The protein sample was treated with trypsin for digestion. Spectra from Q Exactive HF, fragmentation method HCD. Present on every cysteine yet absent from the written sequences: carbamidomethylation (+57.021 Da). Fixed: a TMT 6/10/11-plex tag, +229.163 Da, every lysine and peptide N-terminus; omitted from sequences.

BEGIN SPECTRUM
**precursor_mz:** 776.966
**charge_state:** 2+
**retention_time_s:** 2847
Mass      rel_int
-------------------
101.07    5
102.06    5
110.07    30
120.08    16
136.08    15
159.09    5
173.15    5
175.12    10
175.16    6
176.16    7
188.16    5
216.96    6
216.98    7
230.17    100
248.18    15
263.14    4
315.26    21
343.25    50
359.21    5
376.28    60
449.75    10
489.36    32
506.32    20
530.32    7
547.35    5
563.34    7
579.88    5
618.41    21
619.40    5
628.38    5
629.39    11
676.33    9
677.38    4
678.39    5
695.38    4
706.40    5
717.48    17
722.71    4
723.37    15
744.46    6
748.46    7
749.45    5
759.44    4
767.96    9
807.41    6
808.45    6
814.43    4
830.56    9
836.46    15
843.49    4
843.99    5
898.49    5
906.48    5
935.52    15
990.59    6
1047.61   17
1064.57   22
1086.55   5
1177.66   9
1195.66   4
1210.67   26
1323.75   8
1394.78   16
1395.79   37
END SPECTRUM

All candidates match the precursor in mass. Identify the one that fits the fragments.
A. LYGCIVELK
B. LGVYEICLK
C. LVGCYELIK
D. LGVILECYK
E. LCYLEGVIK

Best fit: A
For the b and y ions, the match counts are 16 for A, 6 for B, 6 for C, 4 for D and 6 for E.

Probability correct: 99%
Interpreted peaks: 102.06 [imm E] | 136.08 [imm Y] | 230.17 [tag ion] | 315.26 [a(1)] | 343.25 [b(1)] | 376.28 [y(1)] | 489.36 [y(2)] | 506.32 [b(2)] | 563.34 [b(3)] | 618.41 [y(3)] | 695.38 [a(4)] | 717.48 [y(4)] | 723.37 [b(4)] | 767.96 [parent-18^2+] | 830.56 [y(5)] | 836.46 [b(5)] | 935.52 [b(6)] | 990.59 [y(6)] | 1047.61 [y(7)] | 1064.57 [b(7)] | 1177.66 [b(8)] | 1210.67 [y(8)]